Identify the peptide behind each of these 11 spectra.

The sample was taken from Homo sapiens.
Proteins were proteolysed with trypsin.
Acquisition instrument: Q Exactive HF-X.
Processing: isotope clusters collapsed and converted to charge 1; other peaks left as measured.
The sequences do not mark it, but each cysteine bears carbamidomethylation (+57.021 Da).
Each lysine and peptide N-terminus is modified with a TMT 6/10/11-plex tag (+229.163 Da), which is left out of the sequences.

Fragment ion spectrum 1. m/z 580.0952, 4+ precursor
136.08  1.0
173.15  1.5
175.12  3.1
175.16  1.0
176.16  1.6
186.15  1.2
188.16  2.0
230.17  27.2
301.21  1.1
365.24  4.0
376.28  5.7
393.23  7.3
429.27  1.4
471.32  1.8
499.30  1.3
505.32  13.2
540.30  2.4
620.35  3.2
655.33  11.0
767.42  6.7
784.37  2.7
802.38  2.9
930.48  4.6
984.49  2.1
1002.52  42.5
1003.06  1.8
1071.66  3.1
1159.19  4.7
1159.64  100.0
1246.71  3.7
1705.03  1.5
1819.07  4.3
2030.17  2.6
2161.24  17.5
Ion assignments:
y1 +R: 175.12
y4 +PNL: 499.30
y8: 1246.71
b1 +A: 301.21
b3 +AG: 429.27
b7: 1071.66
b10 +FKE: 1705.03
b11 +N: 1819.07
b13 +PN: 2030.17
parent²⁺: 1159.19
tag ion: 230.17
Peptide matches:
#1 AAGIGKDFKENPNLR, high, 90%
Explained intensity: 18% | Protein match: Serine/threonine-protein kinase PRP4 homolog (PRP4K, Q13523) | Order taken from the database: A2-G3, I4-D7, F8-E10, P12-N13

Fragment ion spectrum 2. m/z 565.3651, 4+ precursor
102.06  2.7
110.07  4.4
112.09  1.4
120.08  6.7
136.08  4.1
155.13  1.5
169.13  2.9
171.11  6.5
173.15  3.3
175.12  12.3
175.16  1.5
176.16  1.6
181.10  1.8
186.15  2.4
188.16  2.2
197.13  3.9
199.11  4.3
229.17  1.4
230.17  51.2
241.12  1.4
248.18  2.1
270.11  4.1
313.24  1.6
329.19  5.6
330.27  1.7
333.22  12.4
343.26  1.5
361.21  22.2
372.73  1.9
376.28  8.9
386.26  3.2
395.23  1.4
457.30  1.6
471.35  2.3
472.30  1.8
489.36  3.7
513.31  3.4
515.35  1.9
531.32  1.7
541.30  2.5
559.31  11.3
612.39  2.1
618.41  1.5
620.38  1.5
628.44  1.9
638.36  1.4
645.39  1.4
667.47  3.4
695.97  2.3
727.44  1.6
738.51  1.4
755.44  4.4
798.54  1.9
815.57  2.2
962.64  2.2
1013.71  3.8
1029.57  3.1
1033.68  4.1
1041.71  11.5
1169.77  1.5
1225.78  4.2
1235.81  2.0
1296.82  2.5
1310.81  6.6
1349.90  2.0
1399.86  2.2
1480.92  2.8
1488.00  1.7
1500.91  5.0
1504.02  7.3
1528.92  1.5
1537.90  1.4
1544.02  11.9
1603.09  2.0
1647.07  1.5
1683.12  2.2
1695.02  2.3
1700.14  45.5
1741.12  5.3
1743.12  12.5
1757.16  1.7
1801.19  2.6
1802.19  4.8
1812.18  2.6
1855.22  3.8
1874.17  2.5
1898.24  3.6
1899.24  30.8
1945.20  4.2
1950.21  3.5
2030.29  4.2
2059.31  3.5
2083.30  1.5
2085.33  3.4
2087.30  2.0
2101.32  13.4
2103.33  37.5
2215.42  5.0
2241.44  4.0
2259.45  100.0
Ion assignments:
y1 +R: 175.12
y5: 815.57
y6 +F: 962.64
y7 +A: 1033.68
y8²⁺ +K: 695.97
y9 +I: 1504.02
y10 +V: 1603.09
y11 +P: 1700.14
y12 +T: 1801.19
y13 +P: 1898.24
b1 +M: 361.21
b3 +PT: 559.31
b5 +PV: 755.44
b7 +IK: 1225.78
b8 +A: 1296.82
b10 +FG: 1500.91
y2-NH3: 515.35
y3-NH3: 628.44
y5-NH3: 798.54
y11-NH3: 1683.12
b3-H2O: 541.30
b4-H2O: 638.36
a1: 333.22
a3: 531.32
a5: 727.44
int. PTPV: 395.23
int. PVIK: 667.47
int. PVIKA: 738.51
imm(R-NH3): 112.09
imm(F): 120.08
tag ion: 230.17
y12 iso1: 1802.19
Peptide matches:
#1 MPTPVIKAFGILKR, very high, 99%
Explained intensity: 37% | Protein match: Fumarate hydratase, mitochondrial (FH, P07954) | Order taken from the database: I11-K13

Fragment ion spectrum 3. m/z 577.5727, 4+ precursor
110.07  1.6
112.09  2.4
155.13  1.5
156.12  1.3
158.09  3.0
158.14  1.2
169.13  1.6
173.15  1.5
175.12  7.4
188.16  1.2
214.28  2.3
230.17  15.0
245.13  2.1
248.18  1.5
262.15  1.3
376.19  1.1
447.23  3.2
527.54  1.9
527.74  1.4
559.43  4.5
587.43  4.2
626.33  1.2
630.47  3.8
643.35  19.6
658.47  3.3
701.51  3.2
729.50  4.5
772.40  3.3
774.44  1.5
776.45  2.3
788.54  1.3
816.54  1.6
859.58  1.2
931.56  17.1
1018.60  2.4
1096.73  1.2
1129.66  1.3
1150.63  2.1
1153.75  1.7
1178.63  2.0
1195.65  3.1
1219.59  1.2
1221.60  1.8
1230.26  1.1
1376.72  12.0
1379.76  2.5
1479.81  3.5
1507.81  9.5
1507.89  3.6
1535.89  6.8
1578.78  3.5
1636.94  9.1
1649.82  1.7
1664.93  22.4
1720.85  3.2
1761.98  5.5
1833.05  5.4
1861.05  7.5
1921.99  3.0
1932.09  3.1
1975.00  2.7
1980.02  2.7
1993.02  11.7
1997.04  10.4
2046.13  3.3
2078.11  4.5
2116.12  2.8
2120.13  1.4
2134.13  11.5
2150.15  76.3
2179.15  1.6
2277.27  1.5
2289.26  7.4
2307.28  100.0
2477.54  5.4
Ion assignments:
y1 +R: 175.12
y2 +S: 262.15
y3 +N: 376.19
y4 +A: 447.23
y6 +PV: 643.35
y7 +E: 772.40
y8 +K: 1129.66
y10 +SC: 1376.72
y12 +SD: 1578.78
y13 +A: 1649.82
y14 +A: 1720.85
b1 +K: 587.43
b2 +A: 658.47
b3 +A: 729.50
b4 +S: 816.54
b5 +D: 931.56
b6 +S: 1018.60
b7 +C: 1178.63
b8 +K: 1535.89
b9 +E: 1664.93
b10 +P: 1761.98
b11 +V: 1861.05
b12 +A: 1932.09
b13 +N: 2046.13
y1-NH3: 158.09
y2-NH3: 245.13
y6-NH3: 626.33
b14-NH3: 2116.12
a1: 559.43
a2: 630.47
a3: 701.51
a4: 788.54
a7: 1150.63
a8: 1507.89
a9: 1636.94
a11: 1833.05
parent: 2307.28
imm(R-NH3): 112.09
tag ion: 230.17
Peptide matches:
#1 KAASDSCKEPVANSR, very high, 99%
Explained intensity: 62% | Protein match: Zinc finger protein 532 (ZNF532, Q9HCE3) | Order taken from the database: none

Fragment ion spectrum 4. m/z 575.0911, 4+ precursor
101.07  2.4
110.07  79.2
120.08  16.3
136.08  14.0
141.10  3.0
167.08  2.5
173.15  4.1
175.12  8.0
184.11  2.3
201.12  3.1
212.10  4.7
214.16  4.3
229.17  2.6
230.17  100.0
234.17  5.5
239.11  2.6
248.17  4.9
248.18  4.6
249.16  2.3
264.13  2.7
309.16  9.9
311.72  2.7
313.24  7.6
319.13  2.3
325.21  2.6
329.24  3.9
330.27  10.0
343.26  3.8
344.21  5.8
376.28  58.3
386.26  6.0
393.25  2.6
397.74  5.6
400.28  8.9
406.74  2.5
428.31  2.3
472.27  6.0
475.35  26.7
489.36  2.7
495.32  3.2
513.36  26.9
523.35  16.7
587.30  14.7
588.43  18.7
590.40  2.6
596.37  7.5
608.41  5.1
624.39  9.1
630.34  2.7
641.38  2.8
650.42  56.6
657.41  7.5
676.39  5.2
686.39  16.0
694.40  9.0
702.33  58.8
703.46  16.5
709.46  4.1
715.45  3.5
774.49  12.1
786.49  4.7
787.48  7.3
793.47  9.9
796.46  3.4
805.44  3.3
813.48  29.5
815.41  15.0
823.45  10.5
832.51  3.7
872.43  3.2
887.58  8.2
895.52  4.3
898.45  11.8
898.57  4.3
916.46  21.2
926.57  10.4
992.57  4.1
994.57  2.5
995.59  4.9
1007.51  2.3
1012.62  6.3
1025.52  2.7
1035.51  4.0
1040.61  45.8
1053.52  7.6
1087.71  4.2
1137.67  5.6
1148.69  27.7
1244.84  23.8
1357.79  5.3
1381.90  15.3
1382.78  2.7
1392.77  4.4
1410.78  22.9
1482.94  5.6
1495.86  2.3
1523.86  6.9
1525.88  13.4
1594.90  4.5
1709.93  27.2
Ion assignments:
y1 +K: 376.28
y2 +V: 475.35
y3 +I: 588.43
y4 +D: 703.46
y5 +A: 774.49
y6 +L: 887.58
y7 +K: 1244.84
y8 +H: 1381.90
y9 +T: 1482.94
b1 +N: 344.21
b2 +Q: 472.27
b3 +D: 587.30
b4 +D: 702.33
b5 +L: 815.41
b6 +T: 916.46
b7 +H: 1053.52
b8 +K: 1410.78
b9 +L: 1523.86
b10 +A: 1594.90
b11 +D: 1709.93
b6-H2O: 898.45
b7-H2O: 1035.51
b8-H2O: 1392.77
a7: 1025.52
a8: 1382.78
a9: 1495.86
int. TH: 239.11
int. HK: 495.32
int. THK: 596.37
int. HKL: 608.41
int. KLAD: 657.41
int. LTHK: 709.46
imm(Q): 101.07
imm(H): 110.07
tag ion: 230.17
Peptide matches:
#1 NQDDLTHKLADIVK, very high, 99%
Explained intensity: 54% | Protein match: DNA-directed RNA polymerase II subunit RPB1 (POLR2A, P24928) | Order taken from the database: none

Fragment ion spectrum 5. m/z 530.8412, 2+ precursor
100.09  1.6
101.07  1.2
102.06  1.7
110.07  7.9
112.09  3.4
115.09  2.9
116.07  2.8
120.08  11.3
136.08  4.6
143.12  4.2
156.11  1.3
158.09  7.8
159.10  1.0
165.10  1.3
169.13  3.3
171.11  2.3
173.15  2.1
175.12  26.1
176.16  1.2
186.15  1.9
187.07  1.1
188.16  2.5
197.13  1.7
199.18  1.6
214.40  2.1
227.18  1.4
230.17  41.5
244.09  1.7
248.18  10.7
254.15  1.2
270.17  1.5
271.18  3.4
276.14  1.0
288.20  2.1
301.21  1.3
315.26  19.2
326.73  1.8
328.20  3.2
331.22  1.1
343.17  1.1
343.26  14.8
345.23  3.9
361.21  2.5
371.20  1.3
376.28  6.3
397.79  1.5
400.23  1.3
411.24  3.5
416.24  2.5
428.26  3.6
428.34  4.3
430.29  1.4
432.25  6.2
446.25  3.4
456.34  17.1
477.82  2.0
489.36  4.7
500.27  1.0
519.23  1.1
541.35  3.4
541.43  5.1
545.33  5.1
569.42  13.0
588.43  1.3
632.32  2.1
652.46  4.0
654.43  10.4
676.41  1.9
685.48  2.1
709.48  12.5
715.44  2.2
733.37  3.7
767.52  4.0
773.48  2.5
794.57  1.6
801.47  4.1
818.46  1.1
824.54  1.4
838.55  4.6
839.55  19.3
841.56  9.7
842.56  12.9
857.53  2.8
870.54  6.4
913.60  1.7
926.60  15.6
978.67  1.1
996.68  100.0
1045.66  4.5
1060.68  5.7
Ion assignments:
y1 +R: 175.12
y2 +L: 288.20
y3 +G: 345.23
b1 +I: 343.26
b2 +L: 456.34
b3 +L: 569.42
b5 +M[+15.9949]G: 773.48
y1-NH3: 158.09
y2-NH3: 271.18
y3-NH3: 328.20
y4-CH4SO: 428.26
y5-CH4SO: 541.35
y6-CH4SO: 654.43
b4-CH4SO: 652.46
b5-CH4SO: 709.48
a1: 315.26
a2: 428.34
a3: 541.43
parent: 1060.68
imm(R-NH3): 112.09
tag ion: 230.17
Peptide matches:
#1 ILLM[+15.9949]GLR, very high, 98%
Explained intensity: 38% | Order taken from the database: none

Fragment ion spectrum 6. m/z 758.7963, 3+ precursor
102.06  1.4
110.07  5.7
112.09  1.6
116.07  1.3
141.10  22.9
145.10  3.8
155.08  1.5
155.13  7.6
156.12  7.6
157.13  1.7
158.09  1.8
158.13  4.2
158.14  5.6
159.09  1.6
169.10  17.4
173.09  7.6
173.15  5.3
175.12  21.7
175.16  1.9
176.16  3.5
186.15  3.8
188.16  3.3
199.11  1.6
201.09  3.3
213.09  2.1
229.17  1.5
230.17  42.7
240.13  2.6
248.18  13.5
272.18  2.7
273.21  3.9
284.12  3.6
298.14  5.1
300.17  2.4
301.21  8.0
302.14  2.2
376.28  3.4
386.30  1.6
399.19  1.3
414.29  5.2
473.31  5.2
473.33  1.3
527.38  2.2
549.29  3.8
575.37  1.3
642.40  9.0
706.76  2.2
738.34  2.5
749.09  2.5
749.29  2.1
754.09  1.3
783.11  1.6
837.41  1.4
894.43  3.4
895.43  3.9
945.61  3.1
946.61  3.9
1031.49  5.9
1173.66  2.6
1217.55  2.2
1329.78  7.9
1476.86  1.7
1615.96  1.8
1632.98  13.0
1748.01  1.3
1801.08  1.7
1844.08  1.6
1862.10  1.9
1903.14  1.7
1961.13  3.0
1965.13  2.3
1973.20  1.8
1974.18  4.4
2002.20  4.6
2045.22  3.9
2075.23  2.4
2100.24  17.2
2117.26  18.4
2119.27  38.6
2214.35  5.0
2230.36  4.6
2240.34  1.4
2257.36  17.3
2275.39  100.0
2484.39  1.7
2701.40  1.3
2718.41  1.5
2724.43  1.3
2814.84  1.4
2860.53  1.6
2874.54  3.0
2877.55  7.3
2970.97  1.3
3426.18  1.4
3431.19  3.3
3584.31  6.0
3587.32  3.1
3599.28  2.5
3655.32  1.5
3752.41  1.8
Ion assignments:
y1 +R: 175.12
y6: 945.61
y6²⁺: 473.31
y10: 1632.98
y11 +D: 1748.01
y13 +LL: 1974.18
b1 +A: 301.21
b2 +L: 414.29
b3 +L: 527.38
b4 +D: 642.40
b8: 1329.78
b10 +KN: 1801.08
y1-NH3: 158.09
y10-NH3: 1615.96
y12-NH3: 1844.08
a1: 273.21
a2: 386.30
imm(R-NH3): 112.09
tag ion: 230.17
Peptide matches:
#1 ALLDNTKDKNTVVR, very high, 99%
Explained intensity: 23% | Protein match: Stalled ribosome sensor GCN1 (GCN1, Q92616) | Order taken from the database: N5-D8, K9-N10, T11-V13

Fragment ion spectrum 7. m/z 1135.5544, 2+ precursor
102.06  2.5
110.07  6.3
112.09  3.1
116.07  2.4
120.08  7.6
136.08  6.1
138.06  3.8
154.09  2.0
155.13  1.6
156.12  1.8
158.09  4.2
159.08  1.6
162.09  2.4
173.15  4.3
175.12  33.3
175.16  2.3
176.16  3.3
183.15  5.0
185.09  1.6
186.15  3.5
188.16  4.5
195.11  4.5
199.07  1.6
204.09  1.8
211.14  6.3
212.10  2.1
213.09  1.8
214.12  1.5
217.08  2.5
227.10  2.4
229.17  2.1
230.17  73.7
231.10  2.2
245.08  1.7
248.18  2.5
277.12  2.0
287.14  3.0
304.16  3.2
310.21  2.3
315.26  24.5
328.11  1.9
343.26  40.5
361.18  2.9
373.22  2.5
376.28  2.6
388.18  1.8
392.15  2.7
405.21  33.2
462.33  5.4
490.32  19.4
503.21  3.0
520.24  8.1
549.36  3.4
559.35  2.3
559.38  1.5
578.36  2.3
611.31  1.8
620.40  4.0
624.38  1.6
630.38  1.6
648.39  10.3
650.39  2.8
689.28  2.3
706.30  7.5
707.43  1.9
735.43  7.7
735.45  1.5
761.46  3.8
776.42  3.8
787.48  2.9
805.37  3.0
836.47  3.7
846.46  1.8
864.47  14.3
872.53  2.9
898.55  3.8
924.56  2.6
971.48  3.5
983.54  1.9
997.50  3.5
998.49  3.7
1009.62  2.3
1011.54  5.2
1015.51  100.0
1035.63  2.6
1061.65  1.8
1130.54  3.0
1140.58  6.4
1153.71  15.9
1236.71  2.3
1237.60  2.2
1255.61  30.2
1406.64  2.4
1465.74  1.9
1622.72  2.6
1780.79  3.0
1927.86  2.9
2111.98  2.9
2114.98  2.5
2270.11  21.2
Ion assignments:
y1 +R: 175.12
y2 +E: 304.16
y3 +T: 405.21
y4 +D: 520.24
y6 +GE: 706.30
y7 +V: 805.37
y9 +PL: 1015.51
y10 +D: 1130.54
y12 +FE: 1406.64
y14 +SE: 1622.72
y16 +SA: 1780.79
y17 +F: 1927.86
b1 +L: 343.26
b2 +F: 490.32
b4 +SA: 648.39
b5 +S: 735.43
b6 +E: 864.47
b7 +F: 1011.54
b8 +E: 1140.58
b9 +D: 1255.61
b11 +PL: 1465.74
y1-NH3: 158.09
y2-NH3: 287.14
y3-NH3: 388.18
y4-NH3: 503.21
y6-NH3: 689.28
y9-H2O: 997.50
y9-NH3: 998.49
b3-H2O: 559.35
b4-H2O: 630.38
b6-H2O: 846.46
b9-H2O: 1237.60
a1: 315.26
a2: 462.33
a3: 549.36
a4: 620.40
a5: 707.43
a6: 836.47
a7: 983.54
parent: 2270.11
int. SA: 159.08
int. PL-CO: 183.15
int. DP-CO: 185.09
int. SE-H2O: 199.07
int. PL: 211.14
int. DP: 213.09
int. SE: 217.08
int. TE: 231.10
int. ED: 245.08
int. EF: 277.12
int. PLV: 310.21
int. FED: 392.15
int. PLVGED: 611.31
imm(E): 102.06
imm(R-NH3): 112.09
imm(F): 120.08
tag ion: 230.17
Peptide matches:
#1 LFSASEFEDPLVGEDTER, very high, 99%
Explained intensity: 80% | Protein match: Squalene synthase (FDFT1, P37268) | Order taken from the database: S3-A4, P10-L11, G13-E14

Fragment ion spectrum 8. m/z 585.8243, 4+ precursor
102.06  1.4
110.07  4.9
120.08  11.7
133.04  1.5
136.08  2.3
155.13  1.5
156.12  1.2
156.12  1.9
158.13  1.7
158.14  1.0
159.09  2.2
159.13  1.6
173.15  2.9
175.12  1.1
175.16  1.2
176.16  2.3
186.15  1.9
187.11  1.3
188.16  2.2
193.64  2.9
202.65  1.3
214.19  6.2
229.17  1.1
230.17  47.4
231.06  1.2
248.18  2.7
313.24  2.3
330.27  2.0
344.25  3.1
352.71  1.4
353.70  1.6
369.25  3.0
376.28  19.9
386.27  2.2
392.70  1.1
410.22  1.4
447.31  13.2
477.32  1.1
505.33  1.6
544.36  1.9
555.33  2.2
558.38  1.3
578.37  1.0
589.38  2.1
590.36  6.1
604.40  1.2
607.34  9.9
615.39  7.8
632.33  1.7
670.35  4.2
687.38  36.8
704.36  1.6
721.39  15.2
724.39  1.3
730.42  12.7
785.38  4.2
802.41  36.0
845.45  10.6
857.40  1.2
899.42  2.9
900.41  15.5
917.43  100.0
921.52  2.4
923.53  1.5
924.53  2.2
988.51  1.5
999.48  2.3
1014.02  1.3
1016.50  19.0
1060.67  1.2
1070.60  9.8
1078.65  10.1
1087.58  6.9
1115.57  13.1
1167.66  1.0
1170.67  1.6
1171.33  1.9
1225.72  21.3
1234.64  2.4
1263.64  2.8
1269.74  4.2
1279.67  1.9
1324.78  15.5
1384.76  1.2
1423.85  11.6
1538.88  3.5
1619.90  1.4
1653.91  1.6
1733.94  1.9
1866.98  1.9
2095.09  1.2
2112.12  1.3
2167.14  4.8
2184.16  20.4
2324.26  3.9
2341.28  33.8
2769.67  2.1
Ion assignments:
y1 +K: 376.28
y2 +A: 447.31
y3 +C: 607.34
y4 +N: 721.39
y5 +K: 1078.65
y6 +F: 1225.72
y7 +V: 1324.78
y8 +V: 1423.85
y9 +D: 1538.88
y10 +D: 1653.91
b1 +R: 386.27
b1²⁺: 193.64
b3 +WD: 687.38
b4 +D: 802.41
b5 +D: 917.43
b6 +V: 1016.50
b7 +V: 1115.57
b9 +FK: 1619.90
b10 +N: 1733.94
y4-NH3: 704.36
b2-NH3: 555.33
b3-NH3: 670.35
b4-NH3: 785.38
b4-H2O²⁺: 392.70
b5-H2O: 899.42
b5-NH3: 900.41
b6-NH3: 999.48
a2: 544.36
a6: 988.51
a7: 1087.58
int. DD: 231.06
int. FK: 505.33
int. VFK: 604.40
imm(F): 120.08
imm(C(cam)): 133.04
imm(W): 159.09
tag ion: 230.17
Peptide matches:
#1 RWDDDVVFKNCAK, very high, 99%
Explained intensity: 68% | Protein match: Spliceosome-associated protein CWC15 homolog (CWC15, Q9P013) | Order taken from the database: W2-D3

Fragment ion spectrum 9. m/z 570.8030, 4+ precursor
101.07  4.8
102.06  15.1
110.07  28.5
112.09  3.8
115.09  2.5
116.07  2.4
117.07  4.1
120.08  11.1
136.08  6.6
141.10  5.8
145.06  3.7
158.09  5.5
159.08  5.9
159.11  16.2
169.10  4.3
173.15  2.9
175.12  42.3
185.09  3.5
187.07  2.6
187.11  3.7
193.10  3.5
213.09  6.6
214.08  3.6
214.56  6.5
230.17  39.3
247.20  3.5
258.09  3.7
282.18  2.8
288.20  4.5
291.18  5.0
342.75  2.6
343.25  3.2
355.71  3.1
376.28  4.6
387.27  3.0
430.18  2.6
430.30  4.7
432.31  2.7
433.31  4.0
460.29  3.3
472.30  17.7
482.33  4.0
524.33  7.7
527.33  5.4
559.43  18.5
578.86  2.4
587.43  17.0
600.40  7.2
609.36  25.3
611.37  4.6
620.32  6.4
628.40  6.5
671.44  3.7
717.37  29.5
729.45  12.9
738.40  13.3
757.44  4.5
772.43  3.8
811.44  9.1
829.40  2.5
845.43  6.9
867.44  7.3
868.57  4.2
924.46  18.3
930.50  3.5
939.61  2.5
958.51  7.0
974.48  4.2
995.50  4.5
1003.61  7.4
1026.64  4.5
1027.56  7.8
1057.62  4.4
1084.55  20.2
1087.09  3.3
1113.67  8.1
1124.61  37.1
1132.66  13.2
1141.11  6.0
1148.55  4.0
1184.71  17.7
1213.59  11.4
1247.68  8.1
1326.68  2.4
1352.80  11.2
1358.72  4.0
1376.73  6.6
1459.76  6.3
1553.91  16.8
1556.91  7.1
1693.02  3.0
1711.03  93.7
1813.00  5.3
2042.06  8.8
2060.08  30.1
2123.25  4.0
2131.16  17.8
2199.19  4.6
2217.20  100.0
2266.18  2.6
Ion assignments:
y1 +R: 175.12
y6: 1003.61
y7 +E: 1132.66
y8 +D: 1247.68
y9 +E: 1376.73
b3 +RIE: 628.40
b4 +E: 757.44
b7 +M[+15.9949]ED: 1148.55
y1-NH3: 158.09
y9-H2O: 1358.72
y10-CH4SO: 1459.76
b2-NH3: 482.33
b3-NH3: 611.37
b7-CH4SO: 1084.55
b8-CH4SO: 1213.59
b9-CH4SO: 1326.68
a3: 600.40
a4: 729.45
imm(Q): 101.07
imm(E): 102.06
imm(R-NH3): 112.09
tag ion: 230.17
Peptide matches:
#1 RIEEM[+15.9949]EDELQKTER, high, 90%
Explained intensity: 23% | Protein match: Transport and Golgi organization protein 1 homolog (MIA3, Q5JRA6) | Order taken from the database: R1-E3, L9-E13

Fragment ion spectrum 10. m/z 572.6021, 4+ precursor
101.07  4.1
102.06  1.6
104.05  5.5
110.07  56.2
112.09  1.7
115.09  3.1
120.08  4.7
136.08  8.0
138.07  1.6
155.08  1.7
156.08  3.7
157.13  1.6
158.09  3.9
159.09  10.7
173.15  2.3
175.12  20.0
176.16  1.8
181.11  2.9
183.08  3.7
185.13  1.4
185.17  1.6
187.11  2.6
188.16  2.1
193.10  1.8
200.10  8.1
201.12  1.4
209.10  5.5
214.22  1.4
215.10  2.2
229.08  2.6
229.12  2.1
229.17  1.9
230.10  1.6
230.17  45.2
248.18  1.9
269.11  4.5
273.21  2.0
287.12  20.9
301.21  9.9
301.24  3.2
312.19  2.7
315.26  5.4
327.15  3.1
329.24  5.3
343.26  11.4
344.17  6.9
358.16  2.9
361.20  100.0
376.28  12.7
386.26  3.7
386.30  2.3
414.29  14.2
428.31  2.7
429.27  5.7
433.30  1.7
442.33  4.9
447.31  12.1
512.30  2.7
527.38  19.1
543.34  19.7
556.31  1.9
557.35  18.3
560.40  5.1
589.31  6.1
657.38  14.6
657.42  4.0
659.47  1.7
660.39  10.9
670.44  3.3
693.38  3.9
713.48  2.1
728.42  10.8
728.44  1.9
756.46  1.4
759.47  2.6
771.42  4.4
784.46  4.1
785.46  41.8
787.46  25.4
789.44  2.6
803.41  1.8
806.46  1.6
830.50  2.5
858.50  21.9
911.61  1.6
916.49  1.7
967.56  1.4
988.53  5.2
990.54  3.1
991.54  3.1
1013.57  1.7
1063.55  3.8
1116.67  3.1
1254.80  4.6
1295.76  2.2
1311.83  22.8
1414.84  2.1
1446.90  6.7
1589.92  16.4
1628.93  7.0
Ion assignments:
y1 +K: 376.28
y2 +A: 447.31
y3 +I: 560.40
y4 +V: 659.47
y9: 1446.90
b1 +A: 301.21
b2 +Q: 429.27
b4 +LD: 657.38
b5 +A: 728.42
b9: 1414.84
b11 +VD: 1628.93
a1: 273.21
imm(Q): 101.07
imm(E): 102.06
tag ion: 230.17
Peptide matches:
#1 AQLDAISEKVDVIAK, high, 90%
Explained intensity: 18% | Protein match: Nondiscriminating glutamyl-tRNA synthetase EARS2, mitochondrial (EARS2, Q5JPH6) | Order taken from the database: L3-D4, S7-K9, V10-D11

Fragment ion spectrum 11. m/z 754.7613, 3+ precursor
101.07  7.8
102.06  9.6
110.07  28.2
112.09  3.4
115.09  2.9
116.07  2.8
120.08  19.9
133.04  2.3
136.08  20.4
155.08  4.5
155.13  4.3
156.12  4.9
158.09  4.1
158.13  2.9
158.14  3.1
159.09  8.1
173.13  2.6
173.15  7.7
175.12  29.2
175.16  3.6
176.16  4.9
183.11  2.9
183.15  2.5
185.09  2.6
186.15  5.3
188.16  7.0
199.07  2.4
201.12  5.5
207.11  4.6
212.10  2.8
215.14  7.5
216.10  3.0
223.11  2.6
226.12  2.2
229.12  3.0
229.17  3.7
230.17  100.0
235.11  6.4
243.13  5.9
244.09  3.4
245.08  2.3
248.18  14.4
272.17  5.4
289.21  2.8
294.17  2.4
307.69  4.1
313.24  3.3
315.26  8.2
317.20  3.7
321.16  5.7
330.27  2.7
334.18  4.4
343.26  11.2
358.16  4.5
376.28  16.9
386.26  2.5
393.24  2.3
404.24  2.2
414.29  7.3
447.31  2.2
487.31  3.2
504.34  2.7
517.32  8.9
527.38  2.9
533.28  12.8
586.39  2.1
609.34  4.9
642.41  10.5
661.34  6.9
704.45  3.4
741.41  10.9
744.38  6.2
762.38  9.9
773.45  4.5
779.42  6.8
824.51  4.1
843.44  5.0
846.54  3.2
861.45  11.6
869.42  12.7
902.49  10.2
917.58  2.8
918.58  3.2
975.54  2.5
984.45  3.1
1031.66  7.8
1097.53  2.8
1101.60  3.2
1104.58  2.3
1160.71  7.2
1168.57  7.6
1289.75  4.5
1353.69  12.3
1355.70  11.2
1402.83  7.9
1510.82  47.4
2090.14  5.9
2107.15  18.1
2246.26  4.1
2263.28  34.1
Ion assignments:
y1 +R: 175.12
y5: 846.54
y6 +A: 917.58
b1 +S: 317.20
b3 +TD: 533.28
b4 +Q: 661.34
b5 +T: 762.38
b6 +V: 861.45
y1-NH3: 158.09
b5-H2O: 744.38
b6-H2O: 843.44
a1: 289.21
imm(Q): 101.07
imm(E): 102.06
imm(R-NH3): 112.09
tag ion: 230.17
y6 iso1: 918.58
Peptide matches:
#1 STDQTVLEELASIKNR, high, 90%
Explained intensity: 28% | Protein match: Ran-binding protein 9 (RANBP9, Q96S59) | Order taken from the database: T2-D3, L7-L10, S12-N15